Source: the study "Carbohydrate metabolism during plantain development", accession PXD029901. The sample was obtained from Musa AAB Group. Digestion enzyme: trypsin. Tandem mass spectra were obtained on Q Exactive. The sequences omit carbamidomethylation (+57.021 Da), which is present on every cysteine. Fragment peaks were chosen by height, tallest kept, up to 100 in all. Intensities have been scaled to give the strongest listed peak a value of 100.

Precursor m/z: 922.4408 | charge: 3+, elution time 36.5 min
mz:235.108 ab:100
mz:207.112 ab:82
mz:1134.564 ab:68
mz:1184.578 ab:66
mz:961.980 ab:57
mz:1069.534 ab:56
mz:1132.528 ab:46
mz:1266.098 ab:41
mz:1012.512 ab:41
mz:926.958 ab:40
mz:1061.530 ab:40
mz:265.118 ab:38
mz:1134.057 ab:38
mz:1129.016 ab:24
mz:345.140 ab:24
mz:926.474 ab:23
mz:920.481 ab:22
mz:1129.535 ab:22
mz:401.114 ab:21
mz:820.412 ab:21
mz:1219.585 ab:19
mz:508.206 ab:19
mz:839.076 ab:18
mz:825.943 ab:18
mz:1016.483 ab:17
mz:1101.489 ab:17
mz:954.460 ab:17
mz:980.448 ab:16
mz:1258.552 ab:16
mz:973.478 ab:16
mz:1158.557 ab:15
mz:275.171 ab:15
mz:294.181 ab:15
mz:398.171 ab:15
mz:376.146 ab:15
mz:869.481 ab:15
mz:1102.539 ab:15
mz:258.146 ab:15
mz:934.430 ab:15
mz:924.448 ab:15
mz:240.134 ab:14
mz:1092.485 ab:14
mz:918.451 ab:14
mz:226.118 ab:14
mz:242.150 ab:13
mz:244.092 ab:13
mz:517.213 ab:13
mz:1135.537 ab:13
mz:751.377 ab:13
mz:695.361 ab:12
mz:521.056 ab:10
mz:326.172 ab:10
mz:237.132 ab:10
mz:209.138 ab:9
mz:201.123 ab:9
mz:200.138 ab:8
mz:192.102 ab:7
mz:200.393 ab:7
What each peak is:
275.171 → y2 +QK
695.361 → y5 +CFI
926.474 → y15 2+
961.980 → y16 2+ +A
1012.512 → y17 2+ +T
1069.534 → y18 2+ +N
1134.057 → y19 2+ +E
1184.578 → y20 2+ +T
1266.098 → y21 2+ +Y
235.108 → b2 +YA
398.171 → b3 +Y
258.146 → y2-NH3
207.112 → a2
242.150 → internal IQ
244.092 → internal EN
265.118 → internal YT
345.140 → internal TEN
508.206 → internal YTEN
1134.564 → y19 2+ M+1
Candidates, best first:
* YAYTENTASDSEIIRENLCFIQK	90%
Modified residues: only the fixed ones | Precursor error: -0.3 ppm | Backbone bonds with an ion: 9 of 22 | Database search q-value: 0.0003 | Neutral mass: 2764.301 Da | Order not fixed by the main ion series: Y1-A2, S9-L18, C19-I21, Q22-K23